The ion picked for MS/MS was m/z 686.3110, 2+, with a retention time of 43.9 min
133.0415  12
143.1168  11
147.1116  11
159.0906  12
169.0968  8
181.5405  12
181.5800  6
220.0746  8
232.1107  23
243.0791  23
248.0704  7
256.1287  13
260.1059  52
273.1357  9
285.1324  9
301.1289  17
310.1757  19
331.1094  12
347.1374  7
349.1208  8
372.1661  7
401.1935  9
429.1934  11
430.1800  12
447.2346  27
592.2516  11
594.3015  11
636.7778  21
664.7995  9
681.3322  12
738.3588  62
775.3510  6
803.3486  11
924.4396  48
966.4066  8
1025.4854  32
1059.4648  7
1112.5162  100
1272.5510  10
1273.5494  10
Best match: VC(+57.02)STWGSFHYK [very high]
Elemental formula: C63H86N16O17S
Monoisotopic mass: 1370.6078 Da
Share of listed intensity explained: 76%
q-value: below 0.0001
Source protein: Mucin-5AC (MUC5AC, P98088)
Residues: 80-90
Protein's organism: Homo sapiens
Observed mass: 1370.607 Da
Residues the ladder does not order: none
What each peak is: immonium C(cam) at 133.04, y_1 at 147.11, immonium W at 159.09, int. C(+57.02)S-CO at 220.07, a_2 at 232.11, int. C(+57.02)S at 248.07, b_2 at 260.11, int. HY-CO at 273.14, int. FH at 285.13, int. HY at 301.13, y_2 at 310.18, b_3 at 347.14, int. SFH at 372.17, b_4-H2O at 430.18, y_3 at 447.23, y_4 at 594.30, y_10^2 at 636.78, y_5 at 681.33, y_6 at 738.36, y_7 at 924.44, y_8 at 1025.49, y_9 at 1112.52, y_10 at 1272.55, y_10 isotope at 1273.55

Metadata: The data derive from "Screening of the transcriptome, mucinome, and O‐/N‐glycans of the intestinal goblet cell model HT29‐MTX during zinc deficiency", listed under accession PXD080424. The sample was taken from Homo sapiens. Cleaved with trypsin. Fragment spectra were generated by HCD and measured on Orbitrap Eclipse.